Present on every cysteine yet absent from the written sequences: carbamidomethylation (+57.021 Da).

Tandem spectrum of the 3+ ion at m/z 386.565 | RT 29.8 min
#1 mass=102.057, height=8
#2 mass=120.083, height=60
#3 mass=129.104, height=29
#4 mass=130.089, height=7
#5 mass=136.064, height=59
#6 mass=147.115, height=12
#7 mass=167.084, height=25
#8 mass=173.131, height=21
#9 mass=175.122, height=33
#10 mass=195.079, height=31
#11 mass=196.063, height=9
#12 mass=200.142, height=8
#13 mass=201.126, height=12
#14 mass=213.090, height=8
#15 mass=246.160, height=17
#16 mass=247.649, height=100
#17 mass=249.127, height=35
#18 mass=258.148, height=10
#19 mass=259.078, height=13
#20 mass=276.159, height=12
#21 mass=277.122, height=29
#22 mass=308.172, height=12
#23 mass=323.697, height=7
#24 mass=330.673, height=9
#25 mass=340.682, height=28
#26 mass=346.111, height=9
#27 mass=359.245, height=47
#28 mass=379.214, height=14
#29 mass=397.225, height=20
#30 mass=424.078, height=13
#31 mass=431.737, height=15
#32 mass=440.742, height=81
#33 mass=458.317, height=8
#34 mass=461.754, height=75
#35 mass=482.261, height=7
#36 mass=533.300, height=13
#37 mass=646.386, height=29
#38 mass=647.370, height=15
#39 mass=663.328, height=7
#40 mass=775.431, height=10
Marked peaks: 175.122: y1, 200.142: a2, 246.160: y2, 359.245: y3, 458.317: y4
Ranked matches:
1. NLKENTVIAR: strong
Modified residues: none
Bond coverage: 4 of 9
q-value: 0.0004
Species: Carnobacterium maltaromaticum
Observed mass: 1156.673 Da

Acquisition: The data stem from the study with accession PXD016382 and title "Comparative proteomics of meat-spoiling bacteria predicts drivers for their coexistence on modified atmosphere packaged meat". Sample details: material: bacterial cells; medium: meat simulation medium; time: exponential growth phase. Cleaved with trypsin. MS/MS on Q Exactive HF-X, fragmentation by HCD.